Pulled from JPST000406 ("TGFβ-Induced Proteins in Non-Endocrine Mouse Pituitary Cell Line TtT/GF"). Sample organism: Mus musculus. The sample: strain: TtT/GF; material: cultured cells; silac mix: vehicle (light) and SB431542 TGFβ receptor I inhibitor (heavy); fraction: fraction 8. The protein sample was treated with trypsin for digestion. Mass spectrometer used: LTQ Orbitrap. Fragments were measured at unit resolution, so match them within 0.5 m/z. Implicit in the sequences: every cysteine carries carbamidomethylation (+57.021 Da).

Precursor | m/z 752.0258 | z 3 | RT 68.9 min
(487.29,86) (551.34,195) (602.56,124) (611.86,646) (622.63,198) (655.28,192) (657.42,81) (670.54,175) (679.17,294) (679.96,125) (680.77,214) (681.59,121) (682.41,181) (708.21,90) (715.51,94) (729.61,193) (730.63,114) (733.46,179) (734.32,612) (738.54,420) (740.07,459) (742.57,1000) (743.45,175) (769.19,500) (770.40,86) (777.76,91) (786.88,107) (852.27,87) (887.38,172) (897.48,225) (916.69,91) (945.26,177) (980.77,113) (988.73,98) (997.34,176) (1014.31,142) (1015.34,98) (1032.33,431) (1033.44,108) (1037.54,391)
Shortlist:
  IFCCHGGLSPDLQSMEQIR[Label:13C(6)] (prob. 99%)
Mods: a heavy SILAC label on R19 | Share of listed intensity explained: 56% | Cleavages seen: 10 of 18 | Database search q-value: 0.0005 | Measured neutral mass: 2253.056 Da
Interpreted peaks: y(4) at 551.34; y(5) at 682.41; y(7) at 897.48; y(10)++ at 611.86; y(11)++ at 655.28; y(13)++ at 740.07; y(17)++ at 997.34; b(8) at 945.26; b(9) at 1032.33; b(11)++ at 622.63; b(12)++ at 679.17; b(14)++ at 786.88; b(15)++ at 852.27; b(17)++ at 980.77; b(18)++ at 1037.54; b(13)-H2O++ at 734.32; y(6) or y(14)++ at 769.19; b(9) isotope at 1033.44